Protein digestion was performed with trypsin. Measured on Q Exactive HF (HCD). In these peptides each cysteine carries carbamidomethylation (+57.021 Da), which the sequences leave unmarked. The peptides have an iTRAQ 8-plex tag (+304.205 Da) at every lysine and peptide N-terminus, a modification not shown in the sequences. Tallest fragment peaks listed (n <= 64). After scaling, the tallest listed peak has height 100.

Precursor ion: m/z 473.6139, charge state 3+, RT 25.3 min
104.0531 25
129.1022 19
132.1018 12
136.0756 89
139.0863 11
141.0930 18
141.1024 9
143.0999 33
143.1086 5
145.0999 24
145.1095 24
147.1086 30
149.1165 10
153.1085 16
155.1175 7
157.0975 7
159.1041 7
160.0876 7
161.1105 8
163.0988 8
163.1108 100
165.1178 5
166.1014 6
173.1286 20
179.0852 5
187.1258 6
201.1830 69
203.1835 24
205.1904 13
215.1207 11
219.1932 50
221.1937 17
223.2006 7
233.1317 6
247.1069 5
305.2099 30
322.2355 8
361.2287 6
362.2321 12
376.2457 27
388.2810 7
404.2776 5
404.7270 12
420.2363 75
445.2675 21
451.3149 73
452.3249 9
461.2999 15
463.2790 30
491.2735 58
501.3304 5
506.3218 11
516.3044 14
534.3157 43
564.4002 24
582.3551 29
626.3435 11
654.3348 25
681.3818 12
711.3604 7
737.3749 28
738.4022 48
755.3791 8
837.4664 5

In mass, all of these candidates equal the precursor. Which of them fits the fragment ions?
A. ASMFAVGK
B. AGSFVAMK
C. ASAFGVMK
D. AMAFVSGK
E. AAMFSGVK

Selected: C, ASAFGVMK.

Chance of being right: 99%
Peaks accounted for: 104.0531 -> imm M; 305.2099 -> intact tag; 376.2457 -> b1; 445.2675 -> b2-H2O; 451.3149 -> y1; 463.2790 -> b2; 506.3218 -> a3; 516.3044 -> b3-H2O; 534.3157 -> b3; 582.3551 -> y2; 681.3818 -> b4; 738.4022 -> b5; 837.4664 -> b6